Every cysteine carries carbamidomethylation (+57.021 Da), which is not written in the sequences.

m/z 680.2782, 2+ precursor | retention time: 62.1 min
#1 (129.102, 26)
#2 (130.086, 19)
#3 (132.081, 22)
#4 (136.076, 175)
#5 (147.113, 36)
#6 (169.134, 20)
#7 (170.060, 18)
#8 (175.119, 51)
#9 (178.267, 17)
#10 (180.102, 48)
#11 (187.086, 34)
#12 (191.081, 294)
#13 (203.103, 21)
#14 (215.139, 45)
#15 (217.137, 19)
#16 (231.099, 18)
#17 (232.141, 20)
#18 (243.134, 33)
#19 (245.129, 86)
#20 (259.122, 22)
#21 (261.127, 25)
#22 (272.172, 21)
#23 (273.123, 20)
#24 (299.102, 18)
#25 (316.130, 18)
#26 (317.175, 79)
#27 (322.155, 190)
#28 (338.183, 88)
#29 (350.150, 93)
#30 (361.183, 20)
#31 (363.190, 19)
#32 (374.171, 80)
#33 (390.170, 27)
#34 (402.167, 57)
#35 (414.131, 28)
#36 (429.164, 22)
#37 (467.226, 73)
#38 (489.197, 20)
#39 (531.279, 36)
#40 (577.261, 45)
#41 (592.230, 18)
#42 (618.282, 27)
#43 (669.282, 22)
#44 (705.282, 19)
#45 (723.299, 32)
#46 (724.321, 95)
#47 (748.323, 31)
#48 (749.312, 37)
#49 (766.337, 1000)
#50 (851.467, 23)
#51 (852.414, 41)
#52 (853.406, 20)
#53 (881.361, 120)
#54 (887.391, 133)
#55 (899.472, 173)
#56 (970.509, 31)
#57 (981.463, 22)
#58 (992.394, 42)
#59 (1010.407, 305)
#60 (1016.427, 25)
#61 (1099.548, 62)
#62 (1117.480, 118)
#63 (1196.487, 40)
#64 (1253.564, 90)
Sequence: YWEDPSDEYR [high]
Modifications: none; Calculated monoisotopic mass: 1358.5415 Da; Backbone bonds with an ion: 8 of 9; Source protein: Uncharacterized protein (g.24733, A0A1B6GIP3); Position in protein: 316-325; Measured neutral mass: 1358.542 Da; Residues the ladder does not order: S6-D7
Fragment assignments: [(136.076, "immonium Y"), (175.119, "y(1)"), (316.130, "int. WE"), (322.155, "a(2)"), (338.183, "y(2)"), (350.150, "b(2)"), (429.164, "int. EDPS"), (467.226, "y(3)"), (669.282, "y(5)"), (748.323, "y(6)-H2O"), (749.312, "y(6)-NH3"), (766.337, "y(6)"), (881.361, "y(7)"), (992.394, "y(8)-H2O"), (1010.407, "y(8)"), (1196.487, "y(9)")]

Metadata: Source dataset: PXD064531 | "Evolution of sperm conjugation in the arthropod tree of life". Sample conditions: organism: Cuerna striata; material: spermatostyles (pooled from several males); extract: SDS-PAGE gel slice, in-gel tryptic digest; fraction: gel slice 3. The peptides result from digestion with trypsin. Instrument: Orbitrap Fusion Lumos.